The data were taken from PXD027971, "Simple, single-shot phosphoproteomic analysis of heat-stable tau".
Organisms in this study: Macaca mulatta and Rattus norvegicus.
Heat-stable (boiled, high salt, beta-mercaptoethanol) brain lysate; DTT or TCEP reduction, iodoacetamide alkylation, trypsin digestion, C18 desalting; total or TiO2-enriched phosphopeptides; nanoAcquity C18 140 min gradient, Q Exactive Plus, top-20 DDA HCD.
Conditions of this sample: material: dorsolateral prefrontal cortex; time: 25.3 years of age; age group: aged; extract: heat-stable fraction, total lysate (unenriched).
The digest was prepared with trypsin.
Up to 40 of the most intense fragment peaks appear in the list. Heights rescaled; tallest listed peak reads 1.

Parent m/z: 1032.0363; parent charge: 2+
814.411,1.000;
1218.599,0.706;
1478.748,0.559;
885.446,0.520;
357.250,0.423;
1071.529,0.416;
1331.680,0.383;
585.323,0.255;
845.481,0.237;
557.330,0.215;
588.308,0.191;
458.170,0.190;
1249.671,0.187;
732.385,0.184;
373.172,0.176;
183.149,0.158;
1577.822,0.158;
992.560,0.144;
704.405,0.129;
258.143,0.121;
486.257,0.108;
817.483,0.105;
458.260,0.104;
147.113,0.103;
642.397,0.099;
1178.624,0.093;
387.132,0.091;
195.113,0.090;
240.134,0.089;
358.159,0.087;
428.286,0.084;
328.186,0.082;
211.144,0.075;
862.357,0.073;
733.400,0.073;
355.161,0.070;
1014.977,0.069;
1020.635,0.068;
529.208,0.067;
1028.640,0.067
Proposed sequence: KEDLVFIFWAPEC[+57.0215]APLK
Certainty: 0.99
Modified residues: carbamidomethylation on C13; Molecular formula: C99H147N21O25S; Theoretical neutral mass: 2062.0598 Da; Precursor mass error: -0.8 ppm; Cleavages seen: 12 of 16; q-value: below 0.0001; Measured neutral mass: 2062.058 Da; Stretches of unproven order: K1-E2, P11-C13, P15-L16
Assignments: y1 (147.113); y3 (357.250); y4 (428.286); y7 (814.411); y8 (885.446); y9 (1071.529); y10 (1218.599); y11 (1331.680); y12 (1478.748); y13 (1577.822); b2 (258.143); b3 (373.172); b4 (486.257); b5 (585.323); b6 (732.385); b7 (845.481); b9 (1178.624); b10 (1249.671); b2-H2O (240.134); b3-H2O (355.161); a4 (458.260); a5 (557.330); a7 (817.483); internal PL-CO (183.149); internal PL (211.144); internal DLV (328.186); internal EDL (358.159); internal PEC[+57.0215] (387.132); internal APEC[+57.0215] (458.170)